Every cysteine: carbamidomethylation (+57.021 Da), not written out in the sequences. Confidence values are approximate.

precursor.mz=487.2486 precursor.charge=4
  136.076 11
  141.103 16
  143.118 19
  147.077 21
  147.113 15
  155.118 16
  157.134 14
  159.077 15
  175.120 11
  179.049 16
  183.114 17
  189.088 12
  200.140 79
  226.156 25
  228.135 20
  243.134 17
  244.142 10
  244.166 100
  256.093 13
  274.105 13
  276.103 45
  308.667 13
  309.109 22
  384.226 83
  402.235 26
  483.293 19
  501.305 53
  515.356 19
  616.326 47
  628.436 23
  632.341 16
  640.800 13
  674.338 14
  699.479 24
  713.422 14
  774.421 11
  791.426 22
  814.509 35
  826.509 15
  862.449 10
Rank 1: NIDTSLKHEEFMVGTPK
Est. probability: 90%
Modified residues: none | Molecular formula: C85H136N22O28S | Calculated mass: 1944.9615 Da | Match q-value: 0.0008 | Precursor neutral mass: 1944.965 Da | Stretches of unproven order: N1-I2, D3-F11, G14-T15
Interpreted peaks: y1 147.11; internal GT 159.08; internal TS 189.09; a2 200.14; y2-H2O 226.16; b2 228.14; y2 244.17; y4-H2O 384.23; y4 402.24; y5-H2O 483.29; y5 501.31; y6 632.34

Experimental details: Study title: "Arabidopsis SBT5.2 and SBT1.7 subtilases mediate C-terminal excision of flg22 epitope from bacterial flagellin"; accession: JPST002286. The sample: organism: Arabidopsis thaliana; strain: Columbia; material: submerged culture medium; genotype: wild type; medium: B5 liquid medium with 1% sucrose; extract: Lys-C/trypsin digest. Digestion of the proteins employed trypsin. Run on Q Exactive, fragmented with HCD.